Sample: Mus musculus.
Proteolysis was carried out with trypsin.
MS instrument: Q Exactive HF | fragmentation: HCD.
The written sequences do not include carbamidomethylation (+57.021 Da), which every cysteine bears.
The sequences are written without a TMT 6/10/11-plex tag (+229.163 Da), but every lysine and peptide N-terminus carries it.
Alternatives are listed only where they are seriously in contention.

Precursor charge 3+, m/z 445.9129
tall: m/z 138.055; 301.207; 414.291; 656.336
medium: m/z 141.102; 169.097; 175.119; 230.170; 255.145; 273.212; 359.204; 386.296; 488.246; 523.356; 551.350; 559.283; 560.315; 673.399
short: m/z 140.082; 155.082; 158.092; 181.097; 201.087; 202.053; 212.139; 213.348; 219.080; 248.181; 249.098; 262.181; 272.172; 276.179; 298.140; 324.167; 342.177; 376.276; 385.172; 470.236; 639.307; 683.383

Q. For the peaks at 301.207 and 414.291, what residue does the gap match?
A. Measured gap 113.084 versus residue mass 113.084: a match to leucine or isoleucine (L/I).

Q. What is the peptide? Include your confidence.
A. AIHEPAESPR (99%)

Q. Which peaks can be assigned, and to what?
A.
| m/z | ion |
|---|---|
| 141.102 | int PA-CO |
| 158.092 | y(1)-NH3 |
| 169.097 | int PA |
| 175.119 | y(1) |
| 201.087 | int AE |
| 230.170 | cleaved tag |
| 255.145 | y(2)-NH3 |
| 272.172 | y(2) |
| 273.212 | a(1) |
| 276.179 | b(3)++ |
| 298.140 | int EPA |
| 301.207 | b(1) |
| 342.177 | y(3)-NH3 |
| 359.204 | y(3) |
| 385.172 | int PAES |
| 386.296 | a(2) |
| 414.291 | b(2) |
| 470.236 | y(4)-H2O |
| 488.246 | y(4) |
| 523.356 | a(3) |
| 551.350 | b(3) |
| 559.283 | y(5) |
| 639.307 | y(6)-NH3 |
| 656.336 | y(6) |

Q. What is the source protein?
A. Protein ZNF365 (Znf365, Q8BG89), residues 363 to 372 (not unique: other genes encoding it, 1).